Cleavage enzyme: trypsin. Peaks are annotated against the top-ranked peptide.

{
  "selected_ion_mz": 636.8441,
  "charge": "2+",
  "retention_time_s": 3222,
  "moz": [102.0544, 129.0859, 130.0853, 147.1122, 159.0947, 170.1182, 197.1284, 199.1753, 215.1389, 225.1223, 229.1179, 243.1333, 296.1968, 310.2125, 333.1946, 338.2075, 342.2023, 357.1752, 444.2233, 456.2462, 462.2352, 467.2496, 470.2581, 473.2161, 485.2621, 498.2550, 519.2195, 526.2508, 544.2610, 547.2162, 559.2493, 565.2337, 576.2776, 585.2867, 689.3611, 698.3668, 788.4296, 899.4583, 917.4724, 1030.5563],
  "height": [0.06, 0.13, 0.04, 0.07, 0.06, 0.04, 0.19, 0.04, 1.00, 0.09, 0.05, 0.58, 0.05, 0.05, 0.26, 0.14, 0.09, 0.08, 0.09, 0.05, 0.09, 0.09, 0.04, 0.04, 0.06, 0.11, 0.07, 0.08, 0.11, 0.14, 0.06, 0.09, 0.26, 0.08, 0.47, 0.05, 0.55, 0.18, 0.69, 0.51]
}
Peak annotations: 147.1122 [y1 +K], 333.1946 [y2 +W], 462.2352 [y3 +E], 576.2776 [y4 +N], 689.3611 [y5 +L], 788.4296 [y6 +V], 917.4724 [y7 +E], 1030.5563 [y8 +I], 243.1333 [b2 +EI], 485.2621 [b4 +IE], 130.0853 [y1-NH3], 444.2233 [y3-H2O], 559.2493 [y4-NH3], 899.4583 [y7-H2O], 225.1223 [b2-H2O], 338.2075 [b3-H2O], 467.2496 [b4-H2O], 102.0544 [a1], 215.1389 [a2], 229.1179 [internal-EV], 342.2023 [internal-IEV], 357.1752 [internal-LNE], 456.2462 [internal-EVLN]
Matches: {"EIIEVLNEWK": "99%"}
Modifications: none | Formula: C59H93N13O18 | Intensity explained: 80% | Cleavages seen: 8 of 9 | Precursor neutral mass: 1271.674 Da